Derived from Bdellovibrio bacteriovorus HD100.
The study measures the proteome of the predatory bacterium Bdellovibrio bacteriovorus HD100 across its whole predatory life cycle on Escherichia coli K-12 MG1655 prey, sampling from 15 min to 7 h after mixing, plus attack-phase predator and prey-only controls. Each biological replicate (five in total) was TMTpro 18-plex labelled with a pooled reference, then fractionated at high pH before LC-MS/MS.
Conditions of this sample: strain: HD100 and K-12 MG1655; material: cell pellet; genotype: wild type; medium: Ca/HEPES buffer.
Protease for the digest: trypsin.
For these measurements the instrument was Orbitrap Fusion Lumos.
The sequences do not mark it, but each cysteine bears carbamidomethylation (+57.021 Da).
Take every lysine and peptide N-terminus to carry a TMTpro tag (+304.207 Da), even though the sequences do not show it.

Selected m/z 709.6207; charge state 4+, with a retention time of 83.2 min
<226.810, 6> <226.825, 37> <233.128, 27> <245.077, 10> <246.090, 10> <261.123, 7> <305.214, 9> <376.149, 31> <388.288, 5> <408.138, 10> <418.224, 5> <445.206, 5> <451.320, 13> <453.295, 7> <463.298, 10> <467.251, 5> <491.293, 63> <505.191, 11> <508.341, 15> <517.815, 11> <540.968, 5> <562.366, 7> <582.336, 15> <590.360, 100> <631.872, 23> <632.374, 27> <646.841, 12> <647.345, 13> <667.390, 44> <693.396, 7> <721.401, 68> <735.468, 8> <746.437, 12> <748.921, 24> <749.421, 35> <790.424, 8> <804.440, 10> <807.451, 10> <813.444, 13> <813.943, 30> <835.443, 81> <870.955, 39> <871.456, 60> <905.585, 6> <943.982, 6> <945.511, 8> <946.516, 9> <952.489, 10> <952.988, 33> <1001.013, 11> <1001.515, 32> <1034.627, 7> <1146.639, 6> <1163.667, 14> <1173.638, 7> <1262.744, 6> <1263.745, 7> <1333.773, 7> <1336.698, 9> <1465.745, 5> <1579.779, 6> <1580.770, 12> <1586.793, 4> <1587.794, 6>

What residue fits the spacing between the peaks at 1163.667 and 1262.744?
gap=99.077; residue=valine (V); residue mass=99.068

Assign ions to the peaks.
905.585 y5; 453.295 y5++; 1034.627 y6 +E; 517.815 y6++; 1163.667 y7 +E; 582.336 y7++; 1262.744 y8 +V; 631.872 y8++; 1333.773 y9 +A; 667.390 y9++; 748.921 y10++ +Y; 813.444 y11++ +E; 870.955 y12++ +D; 952.489 y13++ +Y; 1001.013 y14++ +P; 491.293 b1 +W; 590.360 b2 +V; 721.401 b3 +M; 835.443 b4 +N; 1146.639 y7-NH3; 804.440 y11-H2O++; 943.982 y13-NH3++; 463.298 a1; 562.366 a2; 807.451 a4; 233.128 internal-PY-CO; 245.077 internal-DE; 246.090 internal-MN; 261.123 internal-PY; 376.149 internal-PYD; 408.138 internal-YDE; 505.191 internal-PYDE; 305.214 tag ion; 632.374 y8++ isotope; 749.421 y10++ isotope; 871.456 y12++ isotope; 1263.745 y8 isotope

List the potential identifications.
1. WVMNPYDEYAVEEANKLR 99%

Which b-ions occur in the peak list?
b1, b2, b3 and b4.